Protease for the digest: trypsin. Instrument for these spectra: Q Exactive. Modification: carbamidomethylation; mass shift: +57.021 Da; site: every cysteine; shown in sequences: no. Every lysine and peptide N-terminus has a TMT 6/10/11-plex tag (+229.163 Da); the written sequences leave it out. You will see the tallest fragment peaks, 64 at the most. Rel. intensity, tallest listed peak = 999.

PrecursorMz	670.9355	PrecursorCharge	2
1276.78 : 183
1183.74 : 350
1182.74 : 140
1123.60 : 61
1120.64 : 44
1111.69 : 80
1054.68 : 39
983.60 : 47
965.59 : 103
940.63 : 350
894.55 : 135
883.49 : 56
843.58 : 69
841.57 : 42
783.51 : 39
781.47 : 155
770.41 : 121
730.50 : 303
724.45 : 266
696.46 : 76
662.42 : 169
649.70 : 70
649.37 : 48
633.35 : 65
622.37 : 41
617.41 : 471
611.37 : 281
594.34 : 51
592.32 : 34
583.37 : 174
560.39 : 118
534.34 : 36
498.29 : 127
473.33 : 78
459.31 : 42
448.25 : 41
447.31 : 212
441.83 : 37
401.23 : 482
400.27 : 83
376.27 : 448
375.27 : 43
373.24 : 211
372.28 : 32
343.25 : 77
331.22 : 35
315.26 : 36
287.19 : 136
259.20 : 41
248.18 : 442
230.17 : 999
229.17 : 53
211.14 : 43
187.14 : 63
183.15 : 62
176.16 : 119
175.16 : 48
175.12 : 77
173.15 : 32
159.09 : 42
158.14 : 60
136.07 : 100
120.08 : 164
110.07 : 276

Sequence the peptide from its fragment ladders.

From precursor m/z 670.9355 and charge 2+, the neutral mass comes to 1339.856 Da.

From the C-terminus, the y series, with water plus one proton (19.018) as its origin:
y1 376.27: +357.25 = K(+229.16)
y2 447.31: +71.04 = A
y3 560.39: +113.08 = L/I
y4 617.41: +57.02 = G
y5 730.50: +113.09 = L/I
y6 843.58: +113.08 = L/I
y7 940.63: +97.05 = P
y8 1054.68: +114.05 = N
Step from the final y ion to the whole peptide (MH+): 286.18 = G with the terminal +229.16

Here is the b series, read from the N-terminus and starting from a proton (1.007):
b1 287.19: +286.18 = G with the terminal +229.16
b2 401.23: +114.04 = N
b3 498.29: +97.06 = P
b4 611.37: +113.08 = L/I
b5 724.45: +113.08 = L/I
b6 781.47: +57.02 = G
b7 894.55: +113.08 = L/I
b8 965.59: +71.04 = A
Mass difference, last b ion to MH+ minus H2O: 357.26 = K(+229.16)

The matched peptide reads GNPILGLAK and has a calculated mass of 1339.859 Da. Note that the steps do not separate L from I.

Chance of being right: 0.99
Annotation: 230.17: whole tag; 401.23: b2; 617.41: y4; 376.27: y1; 940.63: y7; 730.50: y5; 611.37: b4; 724.45: b5; 447.31: y2; 373.24: a2; 583.37: a4; 662.42: prec-NH3^2+; 781.47: b6; 287.19: b1; 894.55: b7; 498.29: b3; 560.39: y3; 965.59: b8; 696.46: a5; 843.58: y6; 183.15: int. PI-CO; 594.34: b4-NH3; 211.14: int. PI; 259.20: a1; 1054.68: y8